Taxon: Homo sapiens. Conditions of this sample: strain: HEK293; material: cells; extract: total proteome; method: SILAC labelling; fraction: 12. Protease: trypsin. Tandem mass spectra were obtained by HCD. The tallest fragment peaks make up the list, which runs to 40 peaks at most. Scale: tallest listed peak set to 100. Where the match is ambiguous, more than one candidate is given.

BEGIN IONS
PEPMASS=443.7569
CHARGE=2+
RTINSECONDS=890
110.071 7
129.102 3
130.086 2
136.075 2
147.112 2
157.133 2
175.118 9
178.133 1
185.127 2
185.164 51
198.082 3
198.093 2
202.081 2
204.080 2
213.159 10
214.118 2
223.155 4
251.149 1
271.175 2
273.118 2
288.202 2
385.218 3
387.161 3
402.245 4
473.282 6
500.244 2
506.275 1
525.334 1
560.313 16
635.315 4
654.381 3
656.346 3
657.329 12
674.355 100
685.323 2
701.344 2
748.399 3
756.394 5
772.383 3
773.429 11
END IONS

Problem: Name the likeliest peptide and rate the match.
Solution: LVNSANIR
ID confidence: almost certain, 99%
Lower-ranked matches: -

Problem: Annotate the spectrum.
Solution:
175.118,y(1)
288.202,y(2)
402.245,y(3)
473.282,y(4)
560.313,y(5)
674.355,y(6)
773.429,y(7)
213.159,b(2)
271.175,y(2)-17
385.218,y(3)-17
656.346,y(6)-18
657.329,y(6)-17
756.394,y(7)-17
185.164,a(2)
202.081,int(NS)
214.118,int(VN)
273.118,int(NSA)
387.161,int(NSAN)

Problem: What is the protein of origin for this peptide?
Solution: Nocturnin (NOCT, Q9UK39), residues 247 to 254.

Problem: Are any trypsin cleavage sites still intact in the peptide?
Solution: No.

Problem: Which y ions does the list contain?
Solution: y1, y2, y3, y4, y5, y6 and y7.